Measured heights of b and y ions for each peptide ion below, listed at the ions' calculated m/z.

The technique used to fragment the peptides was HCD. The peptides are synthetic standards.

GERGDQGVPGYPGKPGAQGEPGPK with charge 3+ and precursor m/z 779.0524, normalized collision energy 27
147.1128,8 [y1+]
187.0713,7 [b2+]
244.1656,43 [y2+]
301.1870,14 [y3+]
343.1725,12 [b3+]
398.2398,401 [y4+]
400.1883,19 [b8++]
400.1939,19 [b4+]
448.7147,15 [b9++]
469.2405,224 [y10++]
477.2254,30 [b10++]
515.2208,84 [b5+]
527.2824,7 [y5+]
533.2880,50 [y11++]
558.7571,60 [b11++]
584.3038,40 [y6+]
607.2834,15 [b12++]
610.3251,450 [y13++]
643.2794,20 [b6+]
691.8568,35 [y14++]
699.8417,25 [b14++]
700.3009,75 [b7+]
712.3624,25 [y7+]
748.3680,41 [b15++]
768.8939,372 [y16++]
783.3995,25 [y8+]
799.3693,787 [b8+]
840.4210,66 [y9+]
876.4266,8 [b18++]
896.4221,7 [b9+]
910.9681,27 [y19++]
937.4738,1000 [y10+]
953.4435,155 [b10+]
969.4587,133 [b20++]
1046.4957,25 [b22++]
1065.5687,12 [y11+]
1116.5068,624 [b11+]
1122.5902,44 [y12+]
1139.5642,42 [y23++]
1219.6429,211 [y13+]
1270.5811,43 [b13+]
1398.6760,87 [b14+]
1439.7278,8 [y15+]
1536.7805,28 [y16+]

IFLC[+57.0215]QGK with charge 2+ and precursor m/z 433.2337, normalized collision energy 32
147.1128,54 [y1+]
204.1343,119 [y2+]
261.1598,255 [b2+]
303.1574,14 [y5++]
332.1928,306 [y3+]
374.2438,7 [b3+]
376.6916,21 [y6++]
492.2235,667 [y4+]
605.3076,1000 [y5+]
752.3760,637 [y6+]

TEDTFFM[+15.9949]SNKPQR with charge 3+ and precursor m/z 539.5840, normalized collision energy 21
175.1190,4 [y1+]
200.6188,1 [y3++]
231.0975,367 [b2+]
264.6663,1 [y4++]
321.6877,1 [y5++]
346.1245,55 [b3+]
365.2037,6 [y6++]
400.2303,17 [y3+]
438.7214,16 [y7++]
447.1722,20 [b4+]
512.2557,92 [y8++]
528.3253,2 [y4+]
585.7899,104 [y9++]
594.2406,6 [b5+]
636.3137,146 [y10++]
642.3682,1 [y5+]
693.8271,1000 [y11++]
729.4002,3 [y6+]
741.3090,2 [b6+]
758.3484,80 [y12++]
876.4356,1 [y7+]
1023.5040,1 [y8+]

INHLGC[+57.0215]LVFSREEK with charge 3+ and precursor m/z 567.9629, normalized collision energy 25
147.1128,80 [y1+]
228.1343,193 [b2+]
276.1554,160 [y2+]
348.1683,21 [b6++]
365.1932,238 [b3+]
398.2034,102 [y6++]
404.7104,96 [b7++]
447.7376,71 [y7++]
454.2446,65 [b8++]
478.2773,114 [b4+]
504.2797,25 [y8++]
612.8057,579 [y10++]
648.3311,144 [y5+]
669.3477,561 [y11++]
695.3293,161 [b6+]
713.8666,300 [b12++]
737.8772,1000 [y12++]
778.3879,160 [b13++]
794.8987,225 [y13++]
795.3995,731 [y6+]
808.4134,188 [b7+]
894.4680,123 [y7+]
907.4818,87 [b8+]

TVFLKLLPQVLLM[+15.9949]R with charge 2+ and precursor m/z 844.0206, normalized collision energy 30
175.1190,72 [y1+]
201.1234,201 [b2+]
348.1918,556 [b3+]
461.2758,227 [b4+]
589.3708,101 [b5+]
613.8863,124 [y10++]
670.4283,61 [y11++]
702.4549,408 [b6+]
743.9625,116 [y12++]
815.5389,311 [b7+]
872.5023,1000 [y7+]
985.5863,400 [y8+]
1098.6704,480 [y9+]
1226.7654,170 [y10+]
1339.8494,48 [y11+]